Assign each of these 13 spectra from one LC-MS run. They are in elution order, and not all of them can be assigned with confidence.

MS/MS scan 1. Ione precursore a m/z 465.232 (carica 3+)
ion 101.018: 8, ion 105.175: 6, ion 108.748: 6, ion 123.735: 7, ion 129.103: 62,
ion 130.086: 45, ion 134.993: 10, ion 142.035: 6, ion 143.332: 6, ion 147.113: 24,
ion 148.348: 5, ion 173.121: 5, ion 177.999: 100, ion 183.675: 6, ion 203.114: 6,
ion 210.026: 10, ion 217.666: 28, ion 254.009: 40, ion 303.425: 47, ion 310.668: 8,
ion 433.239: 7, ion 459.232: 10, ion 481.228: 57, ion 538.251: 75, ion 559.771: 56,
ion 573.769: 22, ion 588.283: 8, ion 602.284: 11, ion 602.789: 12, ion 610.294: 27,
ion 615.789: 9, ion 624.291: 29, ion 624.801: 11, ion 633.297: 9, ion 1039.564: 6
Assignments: 147.113 y1, 433.239 y4, 310.668 b5++, 481.228 b8++, 538.251 b9++, 573.769 b10++, 624.291 b11++, 129.103 y1-H2O, 130.086 y1-NH3, 459.232 p-H2O+++
Shortlist:
- GRYSREPDNATK: 90%

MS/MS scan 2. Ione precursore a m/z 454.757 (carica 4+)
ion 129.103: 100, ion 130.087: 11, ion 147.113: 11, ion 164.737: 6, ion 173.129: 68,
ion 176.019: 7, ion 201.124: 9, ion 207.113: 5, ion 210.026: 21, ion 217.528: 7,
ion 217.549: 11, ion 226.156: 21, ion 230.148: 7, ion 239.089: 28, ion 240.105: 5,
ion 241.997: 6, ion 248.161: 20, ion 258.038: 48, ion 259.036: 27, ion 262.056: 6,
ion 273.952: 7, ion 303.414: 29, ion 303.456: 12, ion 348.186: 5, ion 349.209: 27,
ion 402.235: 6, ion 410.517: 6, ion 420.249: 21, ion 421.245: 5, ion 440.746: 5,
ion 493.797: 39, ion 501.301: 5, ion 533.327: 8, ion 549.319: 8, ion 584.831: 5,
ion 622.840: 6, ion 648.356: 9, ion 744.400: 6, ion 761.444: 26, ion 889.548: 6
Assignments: 147.113 y1, 248.161 y2, 349.209 y3, 420.249 y4, 533.327 y5, 648.356 y6, 761.444 y7, 493.797 y9++, 622.840 y11++, 744.400 y14++, 201.124 b2, 501.301 b5, 584.831 b11++, 129.103 y1-H2O, 130.087 y1-NH3, 230.148 y2-H2O, 402.235 y4-H2O, 549.319 y10-H2O++, 173.129 a2, 226.156 int(PK)
Shortlist:
- TVKTAAEEPKLDLATTK: 99%

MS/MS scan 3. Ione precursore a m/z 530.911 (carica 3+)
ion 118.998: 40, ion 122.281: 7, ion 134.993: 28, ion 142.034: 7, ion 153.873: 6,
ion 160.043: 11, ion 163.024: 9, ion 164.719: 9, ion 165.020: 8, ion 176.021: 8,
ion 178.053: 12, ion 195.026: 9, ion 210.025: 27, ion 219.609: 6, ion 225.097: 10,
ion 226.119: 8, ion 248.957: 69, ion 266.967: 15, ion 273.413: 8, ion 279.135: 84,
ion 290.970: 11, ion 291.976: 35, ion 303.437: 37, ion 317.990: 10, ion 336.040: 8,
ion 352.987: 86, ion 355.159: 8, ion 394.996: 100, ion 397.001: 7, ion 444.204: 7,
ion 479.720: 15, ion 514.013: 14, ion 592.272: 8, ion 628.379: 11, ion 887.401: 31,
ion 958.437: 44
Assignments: 279.135 y2, 225.097 b2, 887.401 b7, 444.204 b7++, 958.437 b8, 479.720 b8++, 592.272 b10++, 355.159 int(PQE)
Shortlist:
- SHYRDLDAPQEPY: 90%

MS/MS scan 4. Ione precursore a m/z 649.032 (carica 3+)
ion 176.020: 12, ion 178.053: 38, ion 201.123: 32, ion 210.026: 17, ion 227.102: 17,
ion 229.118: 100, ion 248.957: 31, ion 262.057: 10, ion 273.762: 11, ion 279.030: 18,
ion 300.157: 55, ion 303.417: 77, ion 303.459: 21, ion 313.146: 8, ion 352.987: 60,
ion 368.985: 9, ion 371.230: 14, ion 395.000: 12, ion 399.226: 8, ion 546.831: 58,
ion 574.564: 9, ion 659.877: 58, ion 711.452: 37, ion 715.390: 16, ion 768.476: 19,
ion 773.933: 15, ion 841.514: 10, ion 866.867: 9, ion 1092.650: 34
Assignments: 711.452 y6, 768.476 y7, 1092.650 y10, 546.831 y10++, 659.877 y12++, 773.933 y14++, 229.118 b2, 300.157 b3, 399.226 b4, 715.390 y13-H2O++, 201.123 a2, 371.230 a4, 227.102 int(EP)
Shortlist:
- LDAVVEPEPNLGPPKNKK: 90%

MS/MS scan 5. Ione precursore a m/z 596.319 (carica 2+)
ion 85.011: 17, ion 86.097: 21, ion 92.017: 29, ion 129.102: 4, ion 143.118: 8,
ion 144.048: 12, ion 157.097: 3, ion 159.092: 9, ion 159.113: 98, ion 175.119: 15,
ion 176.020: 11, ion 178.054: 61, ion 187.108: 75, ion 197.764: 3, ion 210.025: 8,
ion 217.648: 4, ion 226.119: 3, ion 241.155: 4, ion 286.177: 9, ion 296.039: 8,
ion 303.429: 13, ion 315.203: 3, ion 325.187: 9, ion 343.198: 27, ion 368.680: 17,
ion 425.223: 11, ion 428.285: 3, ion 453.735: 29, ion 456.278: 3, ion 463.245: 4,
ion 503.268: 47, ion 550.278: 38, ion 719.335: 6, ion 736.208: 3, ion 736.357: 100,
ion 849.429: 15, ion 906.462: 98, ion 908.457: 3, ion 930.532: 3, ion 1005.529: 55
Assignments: 175.119 y1, 463.245 y3, 550.278 y4, 736.357 y5, 368.680 y5++, 425.223 y6++, 906.462 y7, 453.735 y7++, 1005.529 y8, 503.268 y8++, 187.108 b2, 286.177 b3, 343.198 b4, 456.278 b5, 719.335 y5-NH3, 325.187 b4-H2O, 159.113 a2, 315.203 a4, 428.285 a5, 129.102 int(VG-CO), 157.097 int(VG), 86.097 L/I immonium, 159.092 W immonium
Shortlist:
- SVVGIWSC[Carbamidomethyl]KR: 99%

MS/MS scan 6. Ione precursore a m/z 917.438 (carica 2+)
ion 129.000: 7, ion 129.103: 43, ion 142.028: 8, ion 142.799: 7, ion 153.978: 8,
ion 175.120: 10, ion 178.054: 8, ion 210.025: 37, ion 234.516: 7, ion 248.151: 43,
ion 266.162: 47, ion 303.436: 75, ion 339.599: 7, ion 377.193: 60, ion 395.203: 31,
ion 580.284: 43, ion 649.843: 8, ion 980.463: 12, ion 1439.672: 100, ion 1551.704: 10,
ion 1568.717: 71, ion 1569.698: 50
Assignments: 175.120 y1, 580.284 y4, 980.463 y7, 1439.672 y11, 1568.717 y12, 266.162 b2, 395.203 b3, 1551.704 y12-NH3, 248.151 b2-H2O, 377.193 b3-H2O
Shortlist:
- HKEPNTFWVDNYQR: 90%

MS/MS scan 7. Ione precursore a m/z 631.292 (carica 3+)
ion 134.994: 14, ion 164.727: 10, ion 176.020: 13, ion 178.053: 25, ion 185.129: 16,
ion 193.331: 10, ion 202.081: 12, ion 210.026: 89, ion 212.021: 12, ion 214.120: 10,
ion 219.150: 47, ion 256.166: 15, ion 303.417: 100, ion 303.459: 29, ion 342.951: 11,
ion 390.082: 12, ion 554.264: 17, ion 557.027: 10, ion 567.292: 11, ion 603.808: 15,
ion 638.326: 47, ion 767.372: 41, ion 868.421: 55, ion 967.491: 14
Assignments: 567.292 y4, 638.326 y5, 767.372 y6, 868.421 y7, 967.491 y8, 219.150 a2
Shortlist:
- FVDMEGVM[Oxidation]VTEAQYTR: 45%
- FVDM[Oxidation]EGVMVTEAQYTR: 45%
These differ only in where the modification sits.

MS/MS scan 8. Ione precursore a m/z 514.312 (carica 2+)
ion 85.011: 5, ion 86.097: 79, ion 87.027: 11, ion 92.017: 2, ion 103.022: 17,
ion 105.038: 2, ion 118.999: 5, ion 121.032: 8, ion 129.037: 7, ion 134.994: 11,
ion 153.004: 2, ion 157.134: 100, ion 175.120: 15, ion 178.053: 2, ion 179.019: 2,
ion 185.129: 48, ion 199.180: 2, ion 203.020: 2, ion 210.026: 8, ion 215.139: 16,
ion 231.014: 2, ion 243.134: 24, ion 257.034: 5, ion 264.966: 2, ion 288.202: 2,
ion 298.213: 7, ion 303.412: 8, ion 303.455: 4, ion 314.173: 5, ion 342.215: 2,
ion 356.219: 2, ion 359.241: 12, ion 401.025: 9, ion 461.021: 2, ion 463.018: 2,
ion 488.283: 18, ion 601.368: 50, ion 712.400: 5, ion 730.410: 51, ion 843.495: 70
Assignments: 175.120 y1, 288.202 y2, 359.241 y3, 488.283 y4, 601.368 y5, 730.410 y6, 843.495 y7, 185.129 b2, 298.213 b3, 342.215 y3-NH3, 712.400 y6-H2O, 157.134 a2, 215.139 int(LE-CO), 243.134 int(LE), 314.173 int(LEA), 356.219 int(ILE), 86.097 L/I immonium
Shortlist:
- AILELEAIR: 99%

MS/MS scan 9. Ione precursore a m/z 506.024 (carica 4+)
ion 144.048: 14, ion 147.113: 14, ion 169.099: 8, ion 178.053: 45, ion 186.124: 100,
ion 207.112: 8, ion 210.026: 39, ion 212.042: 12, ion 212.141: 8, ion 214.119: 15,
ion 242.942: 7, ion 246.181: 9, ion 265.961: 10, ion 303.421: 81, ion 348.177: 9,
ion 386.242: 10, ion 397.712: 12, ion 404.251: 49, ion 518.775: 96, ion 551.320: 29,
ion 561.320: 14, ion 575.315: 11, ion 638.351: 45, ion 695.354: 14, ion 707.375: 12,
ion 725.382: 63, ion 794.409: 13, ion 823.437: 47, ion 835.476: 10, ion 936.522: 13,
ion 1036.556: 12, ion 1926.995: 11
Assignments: 147.113 y1, 246.181 y2, 404.251 y4, 551.320 y5, 638.351 y6, 725.382 y7, 214.119 b2, 695.354 b6, 348.177 b6++, 794.409 b7, 397.712 b7++, 518.775 b9++, 575.315 b10++, 386.242 y4-H2O, 707.375 y7-H2O, 186.124 a2
Shortlist:
- NVTKDHVLEIFSSFGTVK: 99%

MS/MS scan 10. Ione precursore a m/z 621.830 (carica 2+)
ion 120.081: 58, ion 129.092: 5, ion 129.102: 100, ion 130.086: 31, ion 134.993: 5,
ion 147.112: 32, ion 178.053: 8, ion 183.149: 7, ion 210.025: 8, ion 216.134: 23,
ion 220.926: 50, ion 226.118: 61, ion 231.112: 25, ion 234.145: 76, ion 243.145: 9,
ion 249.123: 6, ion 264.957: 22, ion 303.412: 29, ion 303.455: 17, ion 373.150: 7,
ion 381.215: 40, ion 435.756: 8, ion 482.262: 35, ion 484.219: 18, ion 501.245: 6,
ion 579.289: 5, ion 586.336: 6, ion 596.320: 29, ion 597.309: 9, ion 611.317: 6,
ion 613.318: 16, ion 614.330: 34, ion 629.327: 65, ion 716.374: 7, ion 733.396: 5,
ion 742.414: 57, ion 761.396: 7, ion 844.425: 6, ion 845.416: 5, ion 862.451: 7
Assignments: 147.112 y1, 234.145 y2, 381.215 y3, 482.262 y4, 629.327 y5, 742.414 y6, 435.756 y7++, 373.150 b3, 501.245 b4, 614.330 b5, 761.396 b6, 862.451 b7, 129.102 y1-H2O, 130.086 y1-NH3, 216.134 y2-H2O, 611.317 y5-H2O, 484.219 b4-NH3, 596.320 b5-H2O, 597.309 b5-NH3, 844.425 b7-H2O, 845.416 b7-NH3, 231.112 a2, 586.336 a5, 613.318 p-NH3++, 243.145 int(NK), 249.123 int(FT), 120.081 F immonium
Shortlist:
- [Gln->pyro-Glu]-QFNKLFTFSK: 99%

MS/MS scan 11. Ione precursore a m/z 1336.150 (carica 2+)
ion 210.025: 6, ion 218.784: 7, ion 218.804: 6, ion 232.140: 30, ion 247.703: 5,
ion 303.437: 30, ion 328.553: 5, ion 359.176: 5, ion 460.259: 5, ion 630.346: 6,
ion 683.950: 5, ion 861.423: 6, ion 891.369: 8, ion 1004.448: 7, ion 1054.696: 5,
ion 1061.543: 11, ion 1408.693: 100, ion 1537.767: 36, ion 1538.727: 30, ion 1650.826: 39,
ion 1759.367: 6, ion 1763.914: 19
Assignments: 232.140 y2, 460.259 y4, 630.346 y6, 861.423 y8, 1061.543 y10, 1408.693 y13, 1650.826 y15, 1763.914 y16, 359.176 b3, 891.369 b8-NH3, 1004.448 b9-NH3
Shortlist:
- MLNSNSNFIIEPSYSIC[Carbamidomethyl]AGLIDGR: 90%

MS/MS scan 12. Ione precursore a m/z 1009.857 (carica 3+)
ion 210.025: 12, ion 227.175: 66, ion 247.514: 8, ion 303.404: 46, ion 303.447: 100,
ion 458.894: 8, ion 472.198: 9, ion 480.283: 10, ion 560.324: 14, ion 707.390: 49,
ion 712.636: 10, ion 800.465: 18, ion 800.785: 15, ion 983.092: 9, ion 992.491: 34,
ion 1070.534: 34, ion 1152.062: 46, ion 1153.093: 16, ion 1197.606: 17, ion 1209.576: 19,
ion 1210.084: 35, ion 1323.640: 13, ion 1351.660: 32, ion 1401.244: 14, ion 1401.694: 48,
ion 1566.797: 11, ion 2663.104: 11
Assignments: 560.324 y5, 707.390 y6, 992.491 y17++, 1070.534 y19++, 1152.062 y20++, 1209.576 y21++, 1351.660 y24++, 227.175 b2, 480.283 b5-NH3, 1210.084 y21++ M+1
Shortlist:
- LIVGNLDYGVSNTDIKELFNDFGPMKK: 90%

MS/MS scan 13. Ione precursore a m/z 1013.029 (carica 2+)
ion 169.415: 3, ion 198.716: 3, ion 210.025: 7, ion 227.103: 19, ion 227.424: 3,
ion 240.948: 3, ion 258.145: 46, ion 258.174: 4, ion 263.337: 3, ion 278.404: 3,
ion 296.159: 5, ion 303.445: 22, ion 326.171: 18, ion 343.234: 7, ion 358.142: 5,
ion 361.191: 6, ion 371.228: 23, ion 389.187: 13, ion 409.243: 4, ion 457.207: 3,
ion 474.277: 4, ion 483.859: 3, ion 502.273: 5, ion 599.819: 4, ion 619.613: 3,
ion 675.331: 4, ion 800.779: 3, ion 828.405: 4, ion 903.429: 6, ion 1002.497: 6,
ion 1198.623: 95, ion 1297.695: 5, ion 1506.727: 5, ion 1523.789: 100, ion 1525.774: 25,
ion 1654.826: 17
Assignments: 675.331 y5, 903.429 y7, 1002.497 y8, 1198.623 y10, 599.819 y10++, 1297.695 y11, 1523.789 y13, 1654.826 y14, 258.145 b3, 371.228 b4, 502.273 b5, 343.234 a4, 474.277 a5, 227.103 int(PE), 326.171 int(PEV), 358.142 int(MPE)
Shortlist:
- SGLIMPEVPVVVENAWER: 90%

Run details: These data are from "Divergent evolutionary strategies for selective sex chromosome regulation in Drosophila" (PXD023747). Sample origin: Drosophila virilis. Conditions of this sample: treatment: FLAG-only control pull-down; extract: anti-FLAG affinity purification, on-bead tryptic digest. Protease used: trypsin. MS/MS on Q Exactive HF, fragmentation by HCD.